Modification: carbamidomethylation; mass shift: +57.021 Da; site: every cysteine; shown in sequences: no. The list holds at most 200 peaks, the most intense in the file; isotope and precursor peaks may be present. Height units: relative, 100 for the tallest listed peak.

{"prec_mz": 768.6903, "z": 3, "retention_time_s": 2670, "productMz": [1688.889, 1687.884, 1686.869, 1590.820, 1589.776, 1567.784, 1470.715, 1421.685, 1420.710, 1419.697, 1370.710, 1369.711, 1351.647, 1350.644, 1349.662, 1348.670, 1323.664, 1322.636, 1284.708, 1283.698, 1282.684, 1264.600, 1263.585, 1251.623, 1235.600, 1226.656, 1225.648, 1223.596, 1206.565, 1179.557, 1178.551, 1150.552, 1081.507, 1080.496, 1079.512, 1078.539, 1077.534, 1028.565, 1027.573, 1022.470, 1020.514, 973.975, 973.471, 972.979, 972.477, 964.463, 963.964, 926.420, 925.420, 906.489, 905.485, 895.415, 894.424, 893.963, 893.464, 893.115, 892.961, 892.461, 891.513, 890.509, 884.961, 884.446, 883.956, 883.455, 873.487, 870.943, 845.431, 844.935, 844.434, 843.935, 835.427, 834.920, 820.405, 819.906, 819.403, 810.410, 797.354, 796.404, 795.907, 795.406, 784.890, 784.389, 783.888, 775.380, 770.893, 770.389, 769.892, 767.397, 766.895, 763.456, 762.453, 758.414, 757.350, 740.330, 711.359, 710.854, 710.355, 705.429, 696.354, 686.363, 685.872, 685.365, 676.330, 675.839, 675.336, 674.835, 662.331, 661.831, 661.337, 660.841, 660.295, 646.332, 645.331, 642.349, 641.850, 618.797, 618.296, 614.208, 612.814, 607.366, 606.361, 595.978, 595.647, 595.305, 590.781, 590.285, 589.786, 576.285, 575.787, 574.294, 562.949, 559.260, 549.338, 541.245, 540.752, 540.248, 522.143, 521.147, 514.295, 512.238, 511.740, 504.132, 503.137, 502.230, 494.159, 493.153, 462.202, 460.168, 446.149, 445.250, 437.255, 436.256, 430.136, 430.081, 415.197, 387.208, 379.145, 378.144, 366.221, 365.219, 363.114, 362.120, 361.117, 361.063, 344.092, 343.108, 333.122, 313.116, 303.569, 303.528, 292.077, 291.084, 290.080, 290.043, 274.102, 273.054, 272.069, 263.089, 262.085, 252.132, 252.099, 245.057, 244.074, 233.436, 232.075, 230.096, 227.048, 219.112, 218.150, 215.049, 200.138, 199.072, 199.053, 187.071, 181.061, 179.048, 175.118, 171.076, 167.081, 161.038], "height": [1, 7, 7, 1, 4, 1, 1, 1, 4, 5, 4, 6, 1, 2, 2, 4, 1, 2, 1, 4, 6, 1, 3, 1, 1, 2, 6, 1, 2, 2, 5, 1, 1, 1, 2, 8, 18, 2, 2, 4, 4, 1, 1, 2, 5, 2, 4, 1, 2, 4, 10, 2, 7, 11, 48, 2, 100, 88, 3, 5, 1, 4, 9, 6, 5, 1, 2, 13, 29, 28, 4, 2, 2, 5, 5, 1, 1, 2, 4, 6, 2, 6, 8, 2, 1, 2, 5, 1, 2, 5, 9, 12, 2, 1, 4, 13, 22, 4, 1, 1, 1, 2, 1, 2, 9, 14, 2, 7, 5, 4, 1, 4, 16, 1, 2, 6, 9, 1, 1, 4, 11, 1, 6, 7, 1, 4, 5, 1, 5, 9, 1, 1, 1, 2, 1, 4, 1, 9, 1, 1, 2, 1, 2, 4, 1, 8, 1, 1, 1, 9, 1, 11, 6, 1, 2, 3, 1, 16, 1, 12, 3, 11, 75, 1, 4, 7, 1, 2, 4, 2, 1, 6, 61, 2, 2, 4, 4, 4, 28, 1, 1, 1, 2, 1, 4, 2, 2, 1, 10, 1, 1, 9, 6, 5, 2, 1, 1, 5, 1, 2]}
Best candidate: CEACPPGYSGPTHQGVGLAFAK
Confidence: secure
Close rivals: -
Mods: only the fixed ones
Elemental formula: C100H150N28O31S2
Calculated monoisotopic mass: 2303.0463 Da
Bonds covered: 17 of 21
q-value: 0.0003
Protein's organism: Homo sapiens
Precursor neutral mass: 2303.049 Da
Order not fixed by the main ion series: C1-E2, G10-T12, A21-K22
Explained peaks: y18^2 M+1 (892.96), y18^2 (892.46), b3 (361.12), b2 (290.08), y18^2 M+2 (893.46), y17^2 M+1 (844.43), y17^2 (843.94), a2 (262.09), y17^2 M+2 (844.94), y3 (365.22), y6 (606.36), b3 M+1 (362.12), y18^2 M+3 (893.96), y4 (436.26), y2 (218.15), y18-17^2 (883.96), y8 (762.45), b4 (521.15), a4 (493.15), y17 M+1 (1687.88), b3-18 (343.11), y17 (1686.87), y16^2 (795.41), y13 (1282.68), y14 (1369.71), y18-18^2 (883.46), b2 M+1 (291.08), y19^2 (972.48), y9 (890.51), y8 M+1 (763.46), y9-17 (873.49), y16^2 M+1 (795.91), internal PPGYS (502.23), y13 M+1 (1283.70), internal AC (232.08), b2-18 (272.07), y14 M+1 (1370.71), y19-17^2 (963.96), y17-17^2 (835.43), a2 M+1 (263.09), y7 (705.43), y6 M+1 (607.37), y9 M+1 (891.51), y19^2 M+1 (972.98), y17^2 M+3 (845.43), b4-18 (503.14), y19-17^2 M+1 (964.46), y17-18^2 (834.92), y10 (1027.57), internal PPGY (415.20), y13^2 (641.85), y16^2 M+2 (796.40), y14^2 (685.37), y15^2 (766.90), y3 M+1 (366.22), y14^2 M+1 (685.87), y2-18 (200.14), y13^2 M+1 (642.35), internal PPG (252.13), y17 M+2 (1688.89), y15^2 M+1 (767.40), y4 M+1 (437.26), a3 (333.12), y13 M+2 (1284.71), y5 (549.34), a4 M+1 (494.16), internal AF (219.11)

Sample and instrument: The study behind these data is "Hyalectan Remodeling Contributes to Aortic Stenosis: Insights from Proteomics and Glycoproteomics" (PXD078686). In terms of species, the sample is from Homo sapiens. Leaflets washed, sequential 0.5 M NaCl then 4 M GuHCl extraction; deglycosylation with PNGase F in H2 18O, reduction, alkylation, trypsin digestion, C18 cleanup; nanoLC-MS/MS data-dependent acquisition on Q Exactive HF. Peptides were produced with trypsin as the protease. Mass spectrometer: Q Exactive HF. Fragmentation method: HCD.